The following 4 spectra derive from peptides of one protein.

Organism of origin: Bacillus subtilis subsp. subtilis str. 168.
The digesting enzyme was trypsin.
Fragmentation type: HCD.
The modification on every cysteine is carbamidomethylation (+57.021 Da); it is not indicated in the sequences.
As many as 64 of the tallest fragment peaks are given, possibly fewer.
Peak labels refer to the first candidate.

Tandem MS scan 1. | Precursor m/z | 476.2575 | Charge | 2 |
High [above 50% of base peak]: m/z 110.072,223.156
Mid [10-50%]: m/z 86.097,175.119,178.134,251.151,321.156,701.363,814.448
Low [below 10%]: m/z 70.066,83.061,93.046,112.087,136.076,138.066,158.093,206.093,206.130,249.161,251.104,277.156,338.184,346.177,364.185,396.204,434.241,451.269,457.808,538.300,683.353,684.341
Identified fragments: immonium L/I at 86.097, immonium H at 110.072, immonium R-17 at 112.087, immonium Y at 136.076, y1-17 at 158.093, y1 at 175.119, a2 at 223.156, int IY-28 at 249.161, int YS at 251.104, b2 at 251.151, int IY at 277.156, y2-17 at 321.156, y2 at 338.184, int IYS-18 at 346.177, int IYS at 364.185, b3-18 at 396.204, y3-17 at 434.241, y3 at 451.269, y4 at 538.300, y5-18 at 683.353, y5-17 at 684.341, y5 at 701.363, y6 at 814.448
Putative IDs: {"HIYSIYR": "very high, 99%"}

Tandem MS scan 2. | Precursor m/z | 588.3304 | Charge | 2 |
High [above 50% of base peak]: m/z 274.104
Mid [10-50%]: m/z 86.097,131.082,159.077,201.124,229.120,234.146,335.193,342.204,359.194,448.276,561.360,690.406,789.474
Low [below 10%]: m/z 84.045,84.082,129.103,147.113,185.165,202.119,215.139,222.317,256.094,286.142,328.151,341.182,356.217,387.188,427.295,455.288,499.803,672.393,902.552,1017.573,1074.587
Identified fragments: immonium E-18 at 84.045, immonium K-17 at 84.082, immonium L/I at 86.097, y1-18 at 129.103, a2 at 131.082, y1 at 147.113, b2 at 159.077, int DI-28 at 201.124, int LT at 215.139, int DI at 229.120, y2 at 234.146, b3-18 at 256.094, b3 at 274.104, int GDI at 286.142, y3 at 335.193, int IVE at 342.204, int EIL at 356.217, a4 at 359.194, b4 at 387.188, y4 at 448.276, int IVEI at 455.288, y5 at 561.360, y6-18 at 672.393, y6 at 690.406, y7 at 789.474, y8 at 902.552, y9 at 1017.573
Putative IDs: {"TGDIVEILTSK": "very high, 99%"}

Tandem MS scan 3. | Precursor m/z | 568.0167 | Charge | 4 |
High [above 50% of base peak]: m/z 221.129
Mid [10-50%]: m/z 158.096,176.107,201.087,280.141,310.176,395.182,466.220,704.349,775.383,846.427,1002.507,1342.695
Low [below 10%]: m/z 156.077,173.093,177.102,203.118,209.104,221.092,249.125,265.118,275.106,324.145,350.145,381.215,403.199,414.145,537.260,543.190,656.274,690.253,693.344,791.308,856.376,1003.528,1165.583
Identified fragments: int AE-28 at 173.093, int AE at 201.087, int AH at 209.104, int YG at 221.092, a2 at 221.129, b2 at 249.125, int AAH at 280.141, y2 at 310.176, int HW at 324.145, y3 at 381.215, int AHW at 395.182, int EM[Oxidation]H at 414.145, int AAHW at 466.220, int EM[Oxidation]HE at 543.190, y5 at 704.349, y6 at 775.383, b6 at 791.308, y7 at 846.427, y9 at 1002.507, y10 at 1165.583
Putative IDs: {"TFEM[Oxidation]HEIAEYGVAAHWAYK": "very high, 98%"}

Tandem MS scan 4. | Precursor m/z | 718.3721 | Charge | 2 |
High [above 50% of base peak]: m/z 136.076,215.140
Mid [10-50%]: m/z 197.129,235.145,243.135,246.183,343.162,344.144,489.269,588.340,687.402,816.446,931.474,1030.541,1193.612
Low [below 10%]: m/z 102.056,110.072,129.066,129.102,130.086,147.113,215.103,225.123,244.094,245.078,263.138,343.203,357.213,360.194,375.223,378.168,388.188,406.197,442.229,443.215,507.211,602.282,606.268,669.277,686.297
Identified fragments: a1 at 102.056, y1-18 at 129.102, y1-17 at 130.086, immonium Y at 136.076, y1 at 147.113, int VD at 215.103, a2 at 215.140, b2-18 at 225.123, int YV-28 at 235.145, b2 at 243.135, int NE at 244.094, int DE at 245.078, y2 at 246.183, int YV at 263.138, int VNE at 343.162, int VDE at 344.144, y3-18 at 357.213, y3 at 375.223, int YVD at 378.168, b3-18 at 388.188, b3 at 406.197, int EVVN at 442.229, int VDEV at 443.215, y4 at 489.269, int YVDE at 507.211, y5 at 588.340, b5-18 at 602.282, y6 at 687.402, y7 at 816.446, y8 at 931.474, y9 at 1030.541, y10 at 1193.612
Putative IDs: {"ELYVDEVVNEVK": "very high, 99%"}

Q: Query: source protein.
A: GTP pyrophosphokinase (relA, O54408).

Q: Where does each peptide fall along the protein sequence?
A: ELYVDEVVNEVK (215-226), HIYSIYR (244-250), TFEMHEIAEYGVAAHWAYK (329-347), TGDIVEILTSK (445-455).

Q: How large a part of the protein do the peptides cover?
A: Residues covered: 49; residues in the protein: 734; coverage: 7%.